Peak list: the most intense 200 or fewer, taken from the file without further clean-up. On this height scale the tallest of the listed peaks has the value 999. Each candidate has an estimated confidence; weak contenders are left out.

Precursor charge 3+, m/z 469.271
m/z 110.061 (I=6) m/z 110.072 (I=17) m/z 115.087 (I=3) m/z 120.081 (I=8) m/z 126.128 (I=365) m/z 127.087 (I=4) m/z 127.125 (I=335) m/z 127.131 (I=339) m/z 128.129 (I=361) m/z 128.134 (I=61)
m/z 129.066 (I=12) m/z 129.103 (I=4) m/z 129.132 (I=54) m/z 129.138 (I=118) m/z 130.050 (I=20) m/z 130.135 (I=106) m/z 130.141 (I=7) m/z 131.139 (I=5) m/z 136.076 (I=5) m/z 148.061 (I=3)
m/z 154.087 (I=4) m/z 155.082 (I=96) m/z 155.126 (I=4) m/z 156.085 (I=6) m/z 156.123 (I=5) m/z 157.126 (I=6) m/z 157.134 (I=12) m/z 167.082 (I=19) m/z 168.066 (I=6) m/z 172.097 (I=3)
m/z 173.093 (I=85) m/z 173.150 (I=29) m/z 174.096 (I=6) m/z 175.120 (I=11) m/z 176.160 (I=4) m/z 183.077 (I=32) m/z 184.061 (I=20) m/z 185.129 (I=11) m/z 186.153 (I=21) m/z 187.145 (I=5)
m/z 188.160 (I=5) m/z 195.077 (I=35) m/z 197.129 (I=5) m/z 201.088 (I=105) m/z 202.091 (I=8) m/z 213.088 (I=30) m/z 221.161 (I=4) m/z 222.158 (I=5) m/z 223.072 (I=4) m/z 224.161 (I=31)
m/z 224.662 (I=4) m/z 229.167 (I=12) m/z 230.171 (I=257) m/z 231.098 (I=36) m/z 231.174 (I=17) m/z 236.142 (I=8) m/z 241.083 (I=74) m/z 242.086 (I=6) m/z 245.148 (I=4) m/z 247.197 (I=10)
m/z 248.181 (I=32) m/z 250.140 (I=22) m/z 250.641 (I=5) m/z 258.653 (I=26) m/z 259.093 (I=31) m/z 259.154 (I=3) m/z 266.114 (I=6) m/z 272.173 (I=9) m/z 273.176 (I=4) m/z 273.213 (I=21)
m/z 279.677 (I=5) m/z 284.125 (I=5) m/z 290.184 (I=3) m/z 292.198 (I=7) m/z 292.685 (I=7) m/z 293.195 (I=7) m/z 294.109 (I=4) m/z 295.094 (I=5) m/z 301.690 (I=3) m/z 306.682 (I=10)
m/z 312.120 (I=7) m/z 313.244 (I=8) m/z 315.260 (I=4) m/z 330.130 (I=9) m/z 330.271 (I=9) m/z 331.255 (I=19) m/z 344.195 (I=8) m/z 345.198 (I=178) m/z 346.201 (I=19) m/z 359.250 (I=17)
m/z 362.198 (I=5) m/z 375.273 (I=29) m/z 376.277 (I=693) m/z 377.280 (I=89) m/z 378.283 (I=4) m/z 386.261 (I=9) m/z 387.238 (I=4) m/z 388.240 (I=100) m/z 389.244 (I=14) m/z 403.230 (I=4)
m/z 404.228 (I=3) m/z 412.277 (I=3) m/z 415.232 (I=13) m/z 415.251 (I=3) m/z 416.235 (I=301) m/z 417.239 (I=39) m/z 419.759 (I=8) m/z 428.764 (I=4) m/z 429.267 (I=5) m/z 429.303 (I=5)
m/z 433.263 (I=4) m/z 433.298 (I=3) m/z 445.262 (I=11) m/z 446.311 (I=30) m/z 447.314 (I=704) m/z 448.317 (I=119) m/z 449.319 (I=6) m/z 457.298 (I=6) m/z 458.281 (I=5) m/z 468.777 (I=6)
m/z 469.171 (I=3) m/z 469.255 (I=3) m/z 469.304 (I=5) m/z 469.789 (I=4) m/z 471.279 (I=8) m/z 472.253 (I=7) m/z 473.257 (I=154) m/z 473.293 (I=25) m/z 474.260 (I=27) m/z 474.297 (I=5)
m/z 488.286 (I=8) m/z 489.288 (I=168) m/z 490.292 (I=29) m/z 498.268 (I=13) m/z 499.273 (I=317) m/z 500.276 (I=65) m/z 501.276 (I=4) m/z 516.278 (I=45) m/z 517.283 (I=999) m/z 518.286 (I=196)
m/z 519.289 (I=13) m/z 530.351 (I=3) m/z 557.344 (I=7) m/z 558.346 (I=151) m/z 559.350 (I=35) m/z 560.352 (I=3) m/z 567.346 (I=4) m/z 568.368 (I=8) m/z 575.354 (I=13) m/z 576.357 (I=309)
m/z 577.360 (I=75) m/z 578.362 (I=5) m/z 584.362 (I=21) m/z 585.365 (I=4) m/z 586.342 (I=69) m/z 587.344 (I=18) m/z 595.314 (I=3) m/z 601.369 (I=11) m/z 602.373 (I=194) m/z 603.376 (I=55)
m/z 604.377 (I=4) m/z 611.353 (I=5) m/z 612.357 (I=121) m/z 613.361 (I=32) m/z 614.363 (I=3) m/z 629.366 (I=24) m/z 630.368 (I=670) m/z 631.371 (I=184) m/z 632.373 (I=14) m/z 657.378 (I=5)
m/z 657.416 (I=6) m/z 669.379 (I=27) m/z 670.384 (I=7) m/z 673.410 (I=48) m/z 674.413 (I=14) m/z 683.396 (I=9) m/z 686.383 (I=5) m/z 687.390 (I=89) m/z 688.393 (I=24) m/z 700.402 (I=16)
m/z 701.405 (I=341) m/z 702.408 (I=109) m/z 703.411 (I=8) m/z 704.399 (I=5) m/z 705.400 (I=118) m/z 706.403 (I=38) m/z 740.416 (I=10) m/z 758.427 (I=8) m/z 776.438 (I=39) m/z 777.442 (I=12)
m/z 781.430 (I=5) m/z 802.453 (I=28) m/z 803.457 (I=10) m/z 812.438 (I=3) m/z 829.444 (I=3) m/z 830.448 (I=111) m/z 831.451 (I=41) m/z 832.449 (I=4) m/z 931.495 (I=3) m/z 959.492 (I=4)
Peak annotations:
mz,ion
126.13,reporter ion
127.13,reporter ion
127.13,reporter ion
128.13,reporter ion
128.13,reporter ion
129.13,reporter ion
129.14,reporter ion
130.14,reporter ion
130.14,reporter ion
131.14,reporter ion
155.08,int. AT-H2O
156.09,int. AT-H2O M+1
157.13,int. LA-CO
173.09,int. AT
174.10,int. AT M+1
183.08,int. AE-H2O
185.13,int. LA
201.09,int. AE
202.09,int. AE M+1
224.16,y2(2+)
224.66,y2(2+) M+1
230.17,tag ion
231.10,int. EQ[Deamidated]-CO
231.17,tag ion M+1
241.08,int. EQ[Deamidated]-H2O
242.09,int. EQ[Deamidated]-H2O M+1
259.09,int. EQ[Deamidated]
312.12,int. AEQ[Deamidated]-H2O
330.13,int. AEQ[Deamidated]
344.20,y4-H2O(2+)
345.20,b1
346.20,b1 M+1
359.25,y1-NH3
376.28,y1
377.28,y1 M+1
378.28,y1 M+2
388.24,a2
389.24,a2 M+1
416.24,b2
417.24,b2 M+1
429.30,y2-H2O
445.26,y6(2+)
447.31,y2
448.32,y2 M+1
449.32,y2 M+2
489.29,a3
490.29,a3 M+1
499.27,b3-H2O
500.28,b3-H2O M+1
501.28,b3-H2O M+2
517.28,b3
518.29,b3 M+1
519.29,b3 M+2
558.35,y3-H2O
559.35,y3-H2O M+1
560.35,y3-H2O M+2
576.36,y3
577.36,y3 M+1
578.36,y3 M+2
602.37,a4
603.38,a4 M+1
604.38,a4 M+2
612.36,b4-H2O
613.36,b4-H2O M+1
614.36,b4-H2O M+2
630.37,b4
631.37,b4 M+1
632.37,b4 M+2
673.41,a5
674.41,a5 M+1
683.40,b5-H2O
687.39,y4-H2O
688.39,y4-H2O M+1
701.41,b5
702.41,b5 M+1
703.41,prec(2+)
705.40,y4
706.40,y4 M+1
758.43,y5-H2O
776.44,y5
777.44,y5 M+1
802.45,a6
803.46,a6 M+1
812.44,b6-H2O
830.45,b6
831.45,b6 M+1
832.45,b6 M+2
931.50,a7
959.49,b7
Proposed peptides:
#1 [TMT6plex]-N[Deamidated]ATLAEQ[Deamidated]AK[TMT6plex] (99%)
Mods: a TMT 6/10/11-plex tag on the N-terminus, deamidation on N1, deamidation on Q7 and a TMT 6/10/11-plex tag on K9
Chemical formula: C55[13C]8H106N12[15N]2O21
Theoretical neutral mass: 1404.7866 Da
Matched intensity: 88%
Backbone bonds with an ion: 8 of 8
Protein: Hypoxia up-regulated protein 1 (Hyou1, Q9JKR6)
Stretches of unproven order: none

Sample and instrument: The specimen is from Mus musculus.